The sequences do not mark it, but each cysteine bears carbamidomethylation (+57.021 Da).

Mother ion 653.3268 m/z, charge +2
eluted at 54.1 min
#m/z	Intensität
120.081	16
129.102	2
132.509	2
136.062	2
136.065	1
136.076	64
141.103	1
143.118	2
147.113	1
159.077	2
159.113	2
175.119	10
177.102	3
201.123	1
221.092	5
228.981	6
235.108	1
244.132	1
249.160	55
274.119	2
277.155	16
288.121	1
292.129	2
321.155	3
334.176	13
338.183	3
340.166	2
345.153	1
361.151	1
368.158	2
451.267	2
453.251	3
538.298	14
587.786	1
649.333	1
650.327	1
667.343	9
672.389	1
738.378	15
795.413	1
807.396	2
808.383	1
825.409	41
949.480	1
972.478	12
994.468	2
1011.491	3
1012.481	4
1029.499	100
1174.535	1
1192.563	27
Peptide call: IYGFSAESIYR
ID confidence: 0.99
Alternatives: n/a
Calculated mass: 1304.6401 Da
Error: -0.8 ppm
Backbone bonds with an ion: 10 of 10
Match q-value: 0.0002
Precursor neutral mass: 1304.639 Da
Assigned peaks: 120.081 [imm F], 136.076 [imm Y], 159.077 [int. SA], 175.119 [y(1)], 201.123 [int. SI], 221.092 [int. YG], 235.108 [int. FS], 249.160 [a(2)], 274.119 [int. GFS-18], 277.155 [b(2)], 288.121 [int. SAE], 292.129 [int. GFS], 321.155 [y(2)-17], 334.176 [b(3)], 338.183 [y(2)], 368.158 [int. YGF], 451.267 [y(3)], 538.298 [y(4)], 587.786 [y(10)-18^2], 649.333 [y(5)-18], 667.343 [y(5)], 738.378 [y(6)], 807.396 [y(7)-18], 808.383 [y(7)-17], 825.409 [y(7)], 972.478 [y(8)], 1011.491 [y(9)-18], 1012.481 [y(9)-17], 1029.499 [y(9)], 1192.563 [y(10)]

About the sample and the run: The sample: organism: Metallosphaera javensis; material: whole cells; treatment: none (host monoculture). The proteins were cleaved with trypsin. Fragment spectra were generated by HCD and measured on Orbitrap Exploris 480.